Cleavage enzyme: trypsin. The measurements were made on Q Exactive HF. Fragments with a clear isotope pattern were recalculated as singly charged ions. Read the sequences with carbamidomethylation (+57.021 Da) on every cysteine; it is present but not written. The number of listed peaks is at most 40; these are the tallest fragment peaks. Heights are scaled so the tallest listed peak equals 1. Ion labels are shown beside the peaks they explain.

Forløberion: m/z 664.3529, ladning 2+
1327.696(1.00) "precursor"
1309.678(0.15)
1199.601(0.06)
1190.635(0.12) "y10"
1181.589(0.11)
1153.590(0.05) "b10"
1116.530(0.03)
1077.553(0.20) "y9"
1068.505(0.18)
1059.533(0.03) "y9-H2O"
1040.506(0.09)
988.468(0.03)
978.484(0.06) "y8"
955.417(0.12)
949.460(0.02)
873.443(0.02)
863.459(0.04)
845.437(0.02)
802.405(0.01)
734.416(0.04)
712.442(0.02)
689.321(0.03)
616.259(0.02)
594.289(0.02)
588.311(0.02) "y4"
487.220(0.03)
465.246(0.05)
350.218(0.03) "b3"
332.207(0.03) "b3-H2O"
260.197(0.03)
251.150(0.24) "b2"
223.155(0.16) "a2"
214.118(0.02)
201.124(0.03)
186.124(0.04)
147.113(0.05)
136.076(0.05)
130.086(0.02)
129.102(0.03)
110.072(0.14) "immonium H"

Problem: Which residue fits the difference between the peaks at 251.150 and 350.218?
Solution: Measured gap 99.068 versus residue mass 99.068: a match to valine (V).

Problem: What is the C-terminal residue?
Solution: The residue is arginine (R).

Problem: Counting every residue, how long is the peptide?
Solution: Number of residues: 11.

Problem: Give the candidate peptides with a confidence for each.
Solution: HIVM[Oxidation]AATREQR [0.90]

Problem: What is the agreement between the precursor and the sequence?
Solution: The error is +6.5 ppm relative to the theoretical m/z of 664.3486.

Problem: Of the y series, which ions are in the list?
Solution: y4, y8, y9 and y10.